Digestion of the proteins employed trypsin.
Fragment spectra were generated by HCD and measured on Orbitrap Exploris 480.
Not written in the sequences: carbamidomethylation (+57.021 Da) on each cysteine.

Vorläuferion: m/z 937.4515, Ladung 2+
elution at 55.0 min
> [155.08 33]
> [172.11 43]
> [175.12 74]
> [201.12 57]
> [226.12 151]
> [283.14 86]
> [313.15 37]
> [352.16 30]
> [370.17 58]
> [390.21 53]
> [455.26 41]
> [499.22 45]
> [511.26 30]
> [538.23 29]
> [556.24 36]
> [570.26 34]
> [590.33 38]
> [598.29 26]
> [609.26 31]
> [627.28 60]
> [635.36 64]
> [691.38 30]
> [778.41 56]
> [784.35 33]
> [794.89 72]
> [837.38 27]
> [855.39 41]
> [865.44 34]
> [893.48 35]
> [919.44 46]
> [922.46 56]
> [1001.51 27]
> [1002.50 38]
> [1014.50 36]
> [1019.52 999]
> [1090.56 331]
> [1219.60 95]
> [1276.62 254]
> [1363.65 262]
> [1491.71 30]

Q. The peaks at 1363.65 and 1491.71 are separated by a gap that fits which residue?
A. Spacing 128.06 -> glutamine (Q), residue mass 128.06.

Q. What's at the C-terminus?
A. Arginine, i.e. R.

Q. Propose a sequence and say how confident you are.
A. DIGPQSGEAPGSSTSLNTR
Estimated probability: 99%
Also possible: -

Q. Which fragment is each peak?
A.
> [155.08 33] int GP
> [172.11 43] ?
> [175.12 74] y1
> [201.12 57] a2
> [226.12 151] int PQ
> [283.14 86] int GPQ
> [313.15 37] int PQS
> [352.16 30] ?
> [370.17 58] int GPQS
> [390.21 53] y3
> [455.26 41] ?
> [499.22 45] int PQSGE
> [511.26 30] b5
> [538.23 29] ?
> [556.24 36] ?
> [570.26 34] int PQSGEA
> [590.33 38] y5
> [598.29 26] b6
> [609.26 31] ?
> [627.28 60] ?
> [635.36 64] ?
> [691.38 30] y6
> [778.41 56] y7
> [784.35 33] b8
> [794.89 72] y16^2+
> [837.38 27] b9-H2O
> [855.39 41] b9
> [865.44 34] y8
> [893.48 35] ?
> [919.44 46] ?
> [922.46 56] y9
> [1001.51 27] y10-H2O
> [1002.50 38] y10-NH3
> [1014.50 36] ?
> [1019.52 999] y10
> [1090.56 331] y11
> [1219.60 95] y12
> [1276.62 254] y13
> [1363.65 262] y14
> [1491.71 30] y15

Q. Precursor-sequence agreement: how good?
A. Expected m/z 937.4480; deviation +3.8 ppm.